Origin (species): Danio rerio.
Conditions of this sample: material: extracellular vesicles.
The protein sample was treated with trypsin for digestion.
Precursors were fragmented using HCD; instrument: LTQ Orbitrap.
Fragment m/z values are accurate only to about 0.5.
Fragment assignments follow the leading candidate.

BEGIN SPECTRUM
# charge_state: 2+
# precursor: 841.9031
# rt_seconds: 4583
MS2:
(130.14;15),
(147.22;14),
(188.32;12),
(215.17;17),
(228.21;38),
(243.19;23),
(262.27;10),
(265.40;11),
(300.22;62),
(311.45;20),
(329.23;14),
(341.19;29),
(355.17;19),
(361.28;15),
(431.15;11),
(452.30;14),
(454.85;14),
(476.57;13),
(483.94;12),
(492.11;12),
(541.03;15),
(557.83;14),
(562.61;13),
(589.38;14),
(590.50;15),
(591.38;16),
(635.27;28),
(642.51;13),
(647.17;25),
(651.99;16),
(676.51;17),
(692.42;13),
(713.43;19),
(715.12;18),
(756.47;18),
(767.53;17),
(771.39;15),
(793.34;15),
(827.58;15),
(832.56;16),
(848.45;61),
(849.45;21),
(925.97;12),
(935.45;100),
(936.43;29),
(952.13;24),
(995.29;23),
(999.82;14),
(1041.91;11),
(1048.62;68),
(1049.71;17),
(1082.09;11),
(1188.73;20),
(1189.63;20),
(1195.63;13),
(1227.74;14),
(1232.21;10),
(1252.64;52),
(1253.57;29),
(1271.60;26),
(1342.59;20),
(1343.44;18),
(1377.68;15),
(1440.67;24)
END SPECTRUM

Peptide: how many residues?
The peptide has 16 residues.

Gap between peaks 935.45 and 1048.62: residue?
Measured gap 113.17 versus residue mass 113.08: a match to leucine or isoleucine (L/I).

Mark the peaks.
147.22	y1 +K
361.28	y3 +TL
591.38	y5 +DD
848.45	y8 +GTV
935.45	y9 +S
1048.62	y10 +I
1195.63	y11 +M[+15.9949]
1252.64	y12 +G
692.42	y13^2 +M
1440.67	y14 +G
243.19	b2 +IE
300.22	b3 +G
431.15	b4 +M
635.27	b6 +GM[+15.9949]
130.14	y1-NH3
1189.63	b12-H2O
215.17	a2
849.45	y8 iso1
936.43	y9 iso1
1049.71	y10 iso1
1253.57	y12 iso1

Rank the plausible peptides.
IEGMGM[+15.9949]ISGTVDDTLK (near certain, 99%)

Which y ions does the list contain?
y1, y3, y5, y8, y9, y10, y11, y12, y13 and y14.

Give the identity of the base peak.
m/z 935.45 is assigned as y9, that is, the last 9 residues (SGTVDDTLK), charge 1+.

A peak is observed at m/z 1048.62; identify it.
m/z 1048.62 corresponds to y10, i.e. the last 10 residues (ISGTVDDTLK), charge 1+.